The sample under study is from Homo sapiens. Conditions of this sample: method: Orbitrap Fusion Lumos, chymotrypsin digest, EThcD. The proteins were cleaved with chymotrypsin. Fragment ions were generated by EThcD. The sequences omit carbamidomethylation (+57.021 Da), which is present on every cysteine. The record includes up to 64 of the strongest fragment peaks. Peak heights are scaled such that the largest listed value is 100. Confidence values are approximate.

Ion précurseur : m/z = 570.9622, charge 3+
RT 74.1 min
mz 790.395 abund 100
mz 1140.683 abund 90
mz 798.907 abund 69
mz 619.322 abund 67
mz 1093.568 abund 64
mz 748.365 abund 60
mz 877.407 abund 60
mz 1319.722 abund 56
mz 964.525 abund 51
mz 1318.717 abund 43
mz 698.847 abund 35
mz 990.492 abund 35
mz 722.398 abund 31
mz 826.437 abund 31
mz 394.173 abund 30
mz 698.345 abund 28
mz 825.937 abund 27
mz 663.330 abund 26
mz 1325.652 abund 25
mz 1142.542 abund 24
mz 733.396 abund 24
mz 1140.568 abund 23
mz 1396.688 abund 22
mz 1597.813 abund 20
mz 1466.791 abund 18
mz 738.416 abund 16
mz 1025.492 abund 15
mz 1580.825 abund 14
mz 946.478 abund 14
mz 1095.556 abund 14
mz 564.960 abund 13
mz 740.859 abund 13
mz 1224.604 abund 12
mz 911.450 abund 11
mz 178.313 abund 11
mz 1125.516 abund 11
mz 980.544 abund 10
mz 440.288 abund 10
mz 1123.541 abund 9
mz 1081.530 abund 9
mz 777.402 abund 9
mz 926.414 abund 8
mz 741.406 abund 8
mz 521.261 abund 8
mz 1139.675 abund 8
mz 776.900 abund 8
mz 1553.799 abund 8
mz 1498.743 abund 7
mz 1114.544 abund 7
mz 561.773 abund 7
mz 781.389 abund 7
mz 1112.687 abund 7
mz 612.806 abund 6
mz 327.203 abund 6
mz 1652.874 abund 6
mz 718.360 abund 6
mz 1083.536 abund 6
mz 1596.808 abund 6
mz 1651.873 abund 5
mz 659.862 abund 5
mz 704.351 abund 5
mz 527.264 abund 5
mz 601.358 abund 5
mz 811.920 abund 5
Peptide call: DNFKPEELHPTATVL
Match probability: 99%
Runners-up: none
Mods: none; Calculated mass: 1709.8625 Da; Precursor mass error: +1.4 ppm; Intensity explained: 66%; From protein: Nicotinate-nucleotide pyrophosphorylase [carboxylating] (QPRT, Q15274); Location: 222-236; Order taken from the database: D1-N2, K4-P5
What each peak is: y6+ = 601.358, y7+ = 738.416, y9+ = 980.544, y13++ = 741.406, z7+ = 722.398, z9+ = 964.525, z10+ = 1093.568, z12+ = 1318.717, z12++ = 659.862, z13++ = 733.396, b13++ = 740.859, b14++ = 790.395, c3+ = 394.173, c5+ = 619.322, c6+ = 748.365, c7+ = 877.407, c8+ = 990.492, c10+ = 1224.604, c10++ = 612.806, c11+ = 1325.652, c11++ = 663.330, c12+ = 1396.688, c12++ = 698.847, c14+ = 1596.808, c14++ = 798.907, z12+H+ = 1319.722, z13+H+ = 1466.791, b14-H2O++ = 781.389, c4-H+ = 521.261, precursor-H2O+++ = 564.960